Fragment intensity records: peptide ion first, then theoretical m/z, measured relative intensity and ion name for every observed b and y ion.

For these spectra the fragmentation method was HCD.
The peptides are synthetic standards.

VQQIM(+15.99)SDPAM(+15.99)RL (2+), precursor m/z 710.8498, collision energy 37
228.134 / 619 "b(2)",
288.203 / 63 "y(2)",
356.193 / 379 "b(3)",
435.238 / 38 "y(3)",
469.277 / 51 "b(4)",
506.276 / 25 "y(4)",
603.328 / 999 "y(5)",
718.355 / 63 "y(6)",
805.387 / 164 "y(7)",
952.423 / 126 "y(8)",
1193.565 / 51 "y(10)"

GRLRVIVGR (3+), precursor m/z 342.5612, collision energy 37
175.119 / 689 "y(1)",
214.130 / 320 "b(2)",
232.140 / 460 "y(2)",
242.161 / 350 "b(4)^2",
291.695 / 70 "b(5)^2",
327.214 / 70 "b(3)",
331.209 / 999 "y(3)",
348.237 / 70 "b(6)^2",
350.235 / 80 "y(6)^2",
397.772 / 50 "b(7)^2",
406.777 / 330 "y(7)^2",
426.282 / 40 "b(8)^2",
444.293 / 420 "y(4)",
483.315 / 40 "b(4)",
543.361 / 320 "y(5)"

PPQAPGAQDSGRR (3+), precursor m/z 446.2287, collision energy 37
175.119 / 370 "y(1)",
195.113 / 60 "b(2)",
238.140 / 350 "y(4)^2",
323.171 / 60 "b(3)",
359.683 / 20 "y(6)^2",
394.208 / 100 "b(4)",
395.202 / 50 "y(7)^2",
423.712 / 140 "y(8)^2",
472.239 / 999 "y(9)^2",
475.274 / 230 "y(4)",
507.757 / 589 "y(10)^2",
548.283 / 70 "b(6)",
571.787 / 250 "y(11)^2",
590.300 / 40 "y(5)",
619.320 / 30 "b(7)",
620.313 / 350 "y(12)^2",
718.359 / 20 "y(6)",
846.418 / 40 "y(8)",
943.470 / 120 "y(9)",
1014.508 / 20 "y(10)"

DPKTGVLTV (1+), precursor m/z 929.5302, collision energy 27
213.087 / 10 "b(2)",
341.182 / 40 "b(3)",
442.230 / 40 "b(4)",
589.356 / 30 "y(6)",
598.320 / 130 "b(6)",
711.404 / 130 "b(7)",
717.451 / 60 "y(7)",
812.451 / 80 "b(8)",
814.503 / 999 "y(8)"

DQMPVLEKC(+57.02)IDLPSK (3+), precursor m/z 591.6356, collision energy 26
244.093 / 559 "b(2)",
331.198 / 90 "y(3)",
375.133 / 60 "b(3)",
444.282 / 110 "y(4)",
480.763 / 20 "y(8)^2",
545.284 / 20 "y(9)^2",
559.309 / 30 "y(5)",
601.826 / 80 "y(10)^2",
651.360 / 70 "y(11)^2",
672.393 / 10 "y(6)",
699.887 / 999 "y(12)^2",
765.407 / 579 "y(13)^2",
832.423 / 40 "y(7)",
960.518 / 30 "y(8)",
1089.561 / 30 "y(9)",
1202.645 / 30 "y(10)"

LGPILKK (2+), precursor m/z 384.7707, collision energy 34
147.113 / 250 "y(1)",
171.113 / 260 "b(2)",
268.166 / 440 "b(3)",
275.208 / 460 "y(2)",
299.718 / 999 "y(5)^2",
328.229 / 260 "y(6)^2",
381.250 / 190 "b(4)",
388.292 / 589 "y(3)",
501.376 / 440 "y(4)",
598.429 / 440 "y(5)",
655.450 / 809 "y(6)"

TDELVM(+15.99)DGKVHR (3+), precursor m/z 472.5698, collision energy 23
175.119 / 30 "y(1)",
217.082 / 450 "b(2)",
298.685 / 60 "y(5)^2",
312.178 / 20 "y(2)",
346.124 / 150 "b(3)",
356.198 / 20 "y(6)^2",
411.246 / 20 "y(3)",
429.716 / 150 "y(7)^2",
459.209 / 50 "b(4)",
479.250 / 539 "y(8)^2",
535.792 / 450 "y(9)^2",
596.363 / 20 "y(5)",
600.314 / 999 "y(10)^2",
657.827 / 340 "y(11)^2",
711.390 / 20 "y(6)",
858.425 / 10 "y(7)"

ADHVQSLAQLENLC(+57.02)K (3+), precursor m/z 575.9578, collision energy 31
147.113 / 270 "y(1)",
307.143 / 619 "y(2)",
319.648 / 50 "b(6)^2",
324.130 / 250 "b(3)",
376.190 / 60 "b(7)^2",
388.702 / 90 "y(6)^2",
411.709 / 50 "b(8)^2",
420.228 / 230 "y(3)",
423.199 / 280 "b(4)",
452.731 / 170 "y(7)^2",
475.738 / 40 "b(9)^2",
488.250 / 40 "y(8)^2",
532.280 / 60 "b(10)^2",
534.270 / 470 "y(4)",
551.257 / 320 "b(5)",
638.289 / 769 "b(6)",
663.313 / 909 "y(5)",
751.373 / 450 "b(7)",
776.397 / 999 "y(6)",
822.410 / 500 "b(8)",
904.456 / 519 "y(7)",
950.469 / 400 "b(9)",
975.493 / 240 "y(8)"

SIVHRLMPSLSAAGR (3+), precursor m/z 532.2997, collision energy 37
175.119 / 130 "y(1)",
201.123 / 300 "b(2)",
232.140 / 20 "y(2)",
297.180 / 230 "b(5)^2",
300.192 / 10 "b(3)",
303.178 / 110 "y(3)",
353.722 / 160 "b(6)^2",
374.215 / 190 "y(4)",
379.711 / 60 "y(8)^2",
419.242 / 70 "b(7)^2",
461.247 / 559 "y(5)",
467.768 / 10 "b(8)^2",
511.284 / 20 "b(9)^2",
574.331 / 240 "y(6)",
579.824 / 160 "y(11)^2",
593.352 / 160 "b(5)",
648.354 / 569 "y(12)^2",
661.363 / 330 "y(7)",
697.888 / 999 "y(13)^2",
706.436 / 100 "b(6)",
758.416 / 569 "y(8)",
837.476 / 170 "b(7)",
889.456 / 80 "y(9)",
1002.540 / 150 "y(10)",
1021.561 / 40 "b(9)"